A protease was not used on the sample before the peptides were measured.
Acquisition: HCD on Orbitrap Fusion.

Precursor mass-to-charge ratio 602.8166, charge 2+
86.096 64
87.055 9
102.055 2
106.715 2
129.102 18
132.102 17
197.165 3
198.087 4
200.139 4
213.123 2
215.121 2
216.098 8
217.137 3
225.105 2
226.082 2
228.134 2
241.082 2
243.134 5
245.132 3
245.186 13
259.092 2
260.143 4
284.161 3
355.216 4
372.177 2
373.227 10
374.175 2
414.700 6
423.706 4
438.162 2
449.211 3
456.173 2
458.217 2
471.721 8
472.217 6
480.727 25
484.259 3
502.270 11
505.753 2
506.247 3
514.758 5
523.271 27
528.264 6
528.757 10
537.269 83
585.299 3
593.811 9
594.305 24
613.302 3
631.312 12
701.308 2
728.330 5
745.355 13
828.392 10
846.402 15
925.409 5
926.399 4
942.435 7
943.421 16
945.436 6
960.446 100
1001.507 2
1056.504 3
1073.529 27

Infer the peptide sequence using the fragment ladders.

Converting the precursor at m/z 602.8166 (2+) to neutral mass gives 1203.619 Da.

Take a proton (1.007) as the start and read the b series from the N-terminus:
b2 260.143: +259.136 = possibly K + M
b3 373.227: +113.084 = L/I
b4 502.270: +129.043 = E
b5 631.312: +129.042 = E
b6 745.355: +114.043 = N
b7 846.402: +101.047 = T
b8 960.446: +114.044 = N
b9 1073.529: +113.083 = L/I
Remaining mass between the last b ion and MH+ - H2O: 113.09 = L/I

Sequence with mass gaps: [gap 259.136]LEENTNLL. L stands for leucine or isoleucine, which have the same mass.

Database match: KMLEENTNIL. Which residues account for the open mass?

259.136: KM, 259.135 by calculation
Whole peptide: calculated 1203.617 Da, measured 1203.619.

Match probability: 99%
Peak identities: 86.10 immonium L/I, 87.06 immonium N, 102.06 immonium E, 132.10 y(1), 198.09 NT-H2O internal, 200.14 NI-CO internal, 216.10 NT internal, 217.14 ML-CO internal, 228.13 NI internal, 241.08 EE-H2O internal, 243.13 LE internal, 245.13 ML internal, 245.19 y(2), 259.09 EE internal, 260.14 b(2), 355.22 b(3)-H2O, 372.18 LEE internal, 373.23 b(3), 374.18 MLE internal, 414.70 b(7)-H2O++, 423.71 b(7)++, 471.72 b(8)-H2O++, 472.22 b(8)-NH3++, 480.73 b(8)++, 484.26 b(4)-H2O, 502.27 b(4), 528.26 b(9)-H2O++, 528.76 b(9)-NH3++, 537.27 b(9)++, 593.81 parent-H2O++, 594.31 parent-NH3++, 613.30 b(5)-H2O, 631.31 b(5), 728.33 b(6)-NH3, 745.36 b(6), 828.39 b(7)-H2O, 846.40 b(7), 942.44 b(8)-H2O, 943.42 b(8)-NH3, 960.45 b(8), 1056.50 b(9)-NH3, 1073.53 b(9)